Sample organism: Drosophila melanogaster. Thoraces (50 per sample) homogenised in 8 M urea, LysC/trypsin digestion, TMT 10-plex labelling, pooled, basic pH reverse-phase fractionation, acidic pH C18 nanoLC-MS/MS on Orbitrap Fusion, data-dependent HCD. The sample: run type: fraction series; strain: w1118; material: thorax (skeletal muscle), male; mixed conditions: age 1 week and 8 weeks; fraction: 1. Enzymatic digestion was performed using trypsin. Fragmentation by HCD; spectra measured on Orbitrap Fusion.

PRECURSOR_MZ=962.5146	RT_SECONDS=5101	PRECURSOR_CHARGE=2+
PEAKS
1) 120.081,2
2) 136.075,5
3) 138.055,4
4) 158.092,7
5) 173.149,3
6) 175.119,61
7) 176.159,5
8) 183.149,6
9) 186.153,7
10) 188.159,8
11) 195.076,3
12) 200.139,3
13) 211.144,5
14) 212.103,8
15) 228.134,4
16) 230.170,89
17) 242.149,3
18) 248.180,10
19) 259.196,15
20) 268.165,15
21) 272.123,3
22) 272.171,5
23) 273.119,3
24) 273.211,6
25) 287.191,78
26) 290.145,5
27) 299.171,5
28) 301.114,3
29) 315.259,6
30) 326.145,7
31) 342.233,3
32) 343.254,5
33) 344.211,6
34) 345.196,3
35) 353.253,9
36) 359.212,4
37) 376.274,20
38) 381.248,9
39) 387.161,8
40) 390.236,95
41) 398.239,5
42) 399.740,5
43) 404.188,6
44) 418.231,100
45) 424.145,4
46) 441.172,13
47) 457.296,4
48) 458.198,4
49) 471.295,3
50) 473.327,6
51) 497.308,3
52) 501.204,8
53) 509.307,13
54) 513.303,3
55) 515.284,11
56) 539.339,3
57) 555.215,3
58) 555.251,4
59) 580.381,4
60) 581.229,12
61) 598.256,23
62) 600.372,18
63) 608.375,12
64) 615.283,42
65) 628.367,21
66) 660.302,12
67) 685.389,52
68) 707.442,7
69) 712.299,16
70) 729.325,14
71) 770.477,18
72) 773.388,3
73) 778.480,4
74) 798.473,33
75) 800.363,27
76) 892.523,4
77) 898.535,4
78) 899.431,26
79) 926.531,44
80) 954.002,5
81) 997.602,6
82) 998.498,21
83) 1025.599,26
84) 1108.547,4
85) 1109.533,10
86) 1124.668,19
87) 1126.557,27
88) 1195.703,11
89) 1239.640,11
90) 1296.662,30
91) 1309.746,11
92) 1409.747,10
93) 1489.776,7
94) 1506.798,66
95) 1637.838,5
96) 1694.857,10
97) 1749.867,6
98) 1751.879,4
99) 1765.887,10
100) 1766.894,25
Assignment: [TMT6plex]-GMPLGIQVVANPNNDR
P(correct): 99%
Elemental formula: C79[13C]4H139N24[15N]O25S; Precursor error: -2.7 ppm; Cleavages seen: 14 of 15; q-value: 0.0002; Source protein: LD38433p (Dmel\CG5112, Q9VBQ5); Protein positions: 484-499; Protein's organism: Drosophila melanogaster; Precursor neutral mass: 1923.015 Da
Interpreted peaks: 175.119: y1+; 290.145: y2+; 404.188: y3+; 615.283: y5+; 729.325: y6+; 800.363: y7+; 899.431: y8+; 998.498: y9+; 1126.557: y10+; 1239.640: y11+; 1296.662: y12+; 1409.747: y13+; 1506.798: y14+; 1637.838: y15+; 287.191: b1+; 418.231: b2+; 515.284: b3+; 628.367: b4+; 685.389: b5+; 798.473: b6+; 926.531: b7+; 1025.599: b8+; 1124.668: b9+; 1195.703: b10+; 1309.746: b11+; 158.092: y1-NH3+; 273.119: y2-NH3+; 387.161: y3-NH3+; 501.204: y4-NH3+; 598.256: y5-NH3+; 712.299: y6-NH3+; 1108.547: y10-H2O+; 1109.533: y10-NH3+; 1489.776: y14-NH3+; 259.196: a1+; 390.236: a2+; 600.372: a4+; 770.477: a6+; 898.535: a7+; 997.602: a8+; 954.002: prec-NH3++; 183.149: internal PL-CO; 200.139: internal QV-CO; 211.144: internal PL; 212.103: internal NP; 228.134: internal QV; 242.149: internal IQ; 268.165: internal PLG; 299.171: internal GIQ; 326.145: internal NPN; 381.248: internal PLGI; 398.239: internal GIQV; 441.172: internal PNND; 509.307: internal PLGIQ; 608.375: internal PLGIQV; 230.170: whole tag